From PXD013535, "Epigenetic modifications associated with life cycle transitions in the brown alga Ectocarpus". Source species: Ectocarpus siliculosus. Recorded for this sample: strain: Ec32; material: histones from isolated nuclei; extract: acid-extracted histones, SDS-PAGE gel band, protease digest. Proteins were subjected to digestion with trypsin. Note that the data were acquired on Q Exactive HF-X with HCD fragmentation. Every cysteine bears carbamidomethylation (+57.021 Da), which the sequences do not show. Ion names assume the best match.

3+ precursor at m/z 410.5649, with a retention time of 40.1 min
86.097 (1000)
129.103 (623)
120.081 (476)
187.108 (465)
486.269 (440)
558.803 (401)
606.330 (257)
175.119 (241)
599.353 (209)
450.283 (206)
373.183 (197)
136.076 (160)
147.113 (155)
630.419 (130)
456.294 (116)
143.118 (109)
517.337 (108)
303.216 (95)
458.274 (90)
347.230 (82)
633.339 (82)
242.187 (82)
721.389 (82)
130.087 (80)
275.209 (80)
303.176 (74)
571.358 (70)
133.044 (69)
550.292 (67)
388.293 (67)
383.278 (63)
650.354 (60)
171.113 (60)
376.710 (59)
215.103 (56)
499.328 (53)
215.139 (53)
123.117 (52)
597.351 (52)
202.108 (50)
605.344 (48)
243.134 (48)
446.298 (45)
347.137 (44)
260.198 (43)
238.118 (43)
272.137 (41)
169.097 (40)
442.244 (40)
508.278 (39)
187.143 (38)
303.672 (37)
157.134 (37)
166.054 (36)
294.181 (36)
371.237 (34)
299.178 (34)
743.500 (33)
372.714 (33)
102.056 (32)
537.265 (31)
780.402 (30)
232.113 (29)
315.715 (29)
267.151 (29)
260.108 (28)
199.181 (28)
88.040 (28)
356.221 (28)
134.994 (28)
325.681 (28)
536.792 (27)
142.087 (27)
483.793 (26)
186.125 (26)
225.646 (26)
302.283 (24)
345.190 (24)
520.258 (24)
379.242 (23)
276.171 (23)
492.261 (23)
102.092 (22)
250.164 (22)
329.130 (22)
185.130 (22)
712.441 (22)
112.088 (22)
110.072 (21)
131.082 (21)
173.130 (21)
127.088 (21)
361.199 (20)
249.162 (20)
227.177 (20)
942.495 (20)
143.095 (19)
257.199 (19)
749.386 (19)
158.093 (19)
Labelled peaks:
| m/z | ion |
|---|---|
| 175.119 | y1 |
| 303.216 | y2 |
| 450.283 | y3 |
| 225.646 | y3^2 |
| 597.351 | y4 |
| 299.178 | y4^2 |
| 372.714 | y5^2 |
| 508.278 | y7^2 |
| 558.803 | y8^2 |
| 215.139 | b2 |
| 371.237 | b3 |
| 186.125 | b3^2 |
| 486.269 | b4 |
| 633.339 | b5 |
| 780.402 | b6 |
| 158.093 | y1-NH3 |
| 550.292 | y8-NH3^2 |
| 187.143 | a2 |
| 458.274 | a4 |
| 605.344 | a5 |
| 373.183 | int. TRD |
| 86.097 | L/I immonium |
| 88.040 | D immonium |
| 112.088 | R-NH3 immonium |
| 120.081 | F immonium |
Interpretation: ITRDFFFKR
Confidence: 0.99
Alternatives: -
Mods: none
Chemical formula: C59H88N16O13
Mass error: +1.0 ppm
Bonds covered: 8 of 8
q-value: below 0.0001
From protein: Uncharacterized protein (Esi_0099_0098, D8LUC9)
Protein's organism: Ectocarpus siliculosus
Observed mass: 1228.673 Da